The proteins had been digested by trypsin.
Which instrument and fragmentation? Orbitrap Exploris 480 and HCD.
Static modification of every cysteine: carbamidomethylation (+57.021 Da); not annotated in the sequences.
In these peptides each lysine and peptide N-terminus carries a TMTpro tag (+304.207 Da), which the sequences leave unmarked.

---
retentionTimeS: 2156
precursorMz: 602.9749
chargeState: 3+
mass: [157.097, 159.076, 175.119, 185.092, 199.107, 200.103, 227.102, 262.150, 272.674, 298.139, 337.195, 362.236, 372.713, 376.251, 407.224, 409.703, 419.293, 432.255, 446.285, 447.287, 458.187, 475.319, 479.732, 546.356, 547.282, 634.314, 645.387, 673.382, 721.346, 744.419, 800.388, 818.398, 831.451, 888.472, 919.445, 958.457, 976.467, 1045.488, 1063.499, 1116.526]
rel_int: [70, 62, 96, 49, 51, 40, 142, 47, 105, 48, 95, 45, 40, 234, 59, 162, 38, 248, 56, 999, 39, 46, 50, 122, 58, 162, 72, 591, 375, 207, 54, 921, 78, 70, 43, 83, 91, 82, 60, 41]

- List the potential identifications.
  AAPEASGTPSSDAVSR
Confidence: very strong
Other candidates: none close

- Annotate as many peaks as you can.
  157.097 = int(PS-CO); 159.076 = int(AS); 175.119 = y1; 185.092 = int(PS); 199.107 = int(TP); 227.102 = int(PE); 262.150 = y2; 298.139 = int(APE); 376.251 = b1; 409.703 = y8(2+); 419.293 = a2; 432.255 = y4; 447.287 = b2; 458.187 = int(PSSDA); 479.732 = y10-H2O(2+); 547.282 = y5; 634.314 = y6; 645.387 = a4; 673.382 = b4; 721.346 = y7; 744.419 = b5; 800.388 = y8-H2O; 818.398 = y8; 831.451 = b6; 888.472 = b7; 919.445 = y9; 958.457 = y10-H2O; 976.467 = y10; 1045.488 = y11-H2O; 1063.499 = y11; 1116.526 = y12-H2O